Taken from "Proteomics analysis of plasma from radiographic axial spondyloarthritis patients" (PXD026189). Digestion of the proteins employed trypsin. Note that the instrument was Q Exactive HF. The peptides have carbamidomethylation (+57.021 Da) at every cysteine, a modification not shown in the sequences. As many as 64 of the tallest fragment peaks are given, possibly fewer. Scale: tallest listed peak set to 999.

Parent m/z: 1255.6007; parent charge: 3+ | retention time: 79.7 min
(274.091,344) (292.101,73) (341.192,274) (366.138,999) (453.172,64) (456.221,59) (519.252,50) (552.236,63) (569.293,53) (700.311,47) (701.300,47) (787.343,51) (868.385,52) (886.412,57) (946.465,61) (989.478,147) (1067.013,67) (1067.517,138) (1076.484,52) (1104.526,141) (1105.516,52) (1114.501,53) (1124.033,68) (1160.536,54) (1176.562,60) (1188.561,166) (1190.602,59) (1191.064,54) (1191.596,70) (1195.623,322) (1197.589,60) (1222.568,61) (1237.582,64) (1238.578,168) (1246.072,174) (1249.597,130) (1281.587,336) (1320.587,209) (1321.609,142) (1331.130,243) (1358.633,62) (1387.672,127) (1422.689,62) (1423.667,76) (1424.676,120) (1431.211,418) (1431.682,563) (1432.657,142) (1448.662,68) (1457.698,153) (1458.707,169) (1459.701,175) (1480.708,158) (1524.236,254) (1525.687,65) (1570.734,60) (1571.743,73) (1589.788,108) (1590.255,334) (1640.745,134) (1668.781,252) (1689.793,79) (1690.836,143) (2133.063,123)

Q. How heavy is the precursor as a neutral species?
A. (m/z − 1.00728) × 3 = 3763.780 Da.

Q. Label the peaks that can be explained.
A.
341.19: y3
456.22: y4
569.29: y5
700.31: b8-H2O
701.30: b8-NH3
787.34: b9-H2O
886.41: b10-H2O
989.48: y8
1067.01: y19++
1067.52: y19++ 13C
1104.53: b12
1124.03: y20++
1188.56: y21++
1222.57: y35+++
1237.58: y22-NH3++
1246.07: y22++
1249.60: p-H2O+++
1281.59: y23++
1320.59: y11
1331.13: b27++
1387.67: y25++
1422.69: y26-NH3++
1431.21: y26++
1448.66: y12
1480.71: y27++
1524.24: y28++
1589.79: y29++
1590.26: b31-NH3++
1668.78: y31++
1689.79: y15
2133.06: y19

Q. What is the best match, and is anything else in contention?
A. VSNGAGTMSVSLVADENPFAQGALKSEDCFILDHGK - 99%